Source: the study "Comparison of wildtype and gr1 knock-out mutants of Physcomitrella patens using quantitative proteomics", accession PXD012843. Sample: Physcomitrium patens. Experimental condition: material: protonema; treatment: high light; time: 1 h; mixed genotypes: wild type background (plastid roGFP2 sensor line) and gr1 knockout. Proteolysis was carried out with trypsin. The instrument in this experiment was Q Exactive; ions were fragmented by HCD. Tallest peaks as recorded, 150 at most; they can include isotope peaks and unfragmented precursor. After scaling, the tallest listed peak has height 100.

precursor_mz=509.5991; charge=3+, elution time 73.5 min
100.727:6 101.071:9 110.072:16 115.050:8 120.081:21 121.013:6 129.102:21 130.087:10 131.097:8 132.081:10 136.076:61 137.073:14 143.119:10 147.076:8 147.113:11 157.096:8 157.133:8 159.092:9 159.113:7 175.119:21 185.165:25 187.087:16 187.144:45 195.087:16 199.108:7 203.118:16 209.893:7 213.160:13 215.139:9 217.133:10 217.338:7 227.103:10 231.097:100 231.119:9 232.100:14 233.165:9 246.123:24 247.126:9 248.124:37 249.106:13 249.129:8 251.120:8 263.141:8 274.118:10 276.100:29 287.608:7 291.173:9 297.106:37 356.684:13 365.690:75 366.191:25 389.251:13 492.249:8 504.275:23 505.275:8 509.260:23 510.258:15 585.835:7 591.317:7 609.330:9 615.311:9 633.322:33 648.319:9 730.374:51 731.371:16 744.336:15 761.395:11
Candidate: TIGHTVTSPEDTIR
Confidence: very high
Mods: none
Chemical formula: C64H107N19O24
Share of listed intensity explained: 32%
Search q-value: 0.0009
Taxon: Physcomitrium patens
Precursor neutral mass: 1525.775 Da
Peak annotations:
175.119	y(1) +R
389.251	y(3) +TI
504.275	y(4) +D
633.322	y(5) +E
730.374	y(6) +P
365.690	y(6)++
215.139	b(2) +TI
609.330	b(6)
615.311	y(5)-H2O
356.684	y(6)-H2O++
648.319	y(12)-NH3++
187.144	a(2)
110.072	immonium H
366.191	y(6)++ isotope
505.275	y(4) isotope
731.371	y(6) isotope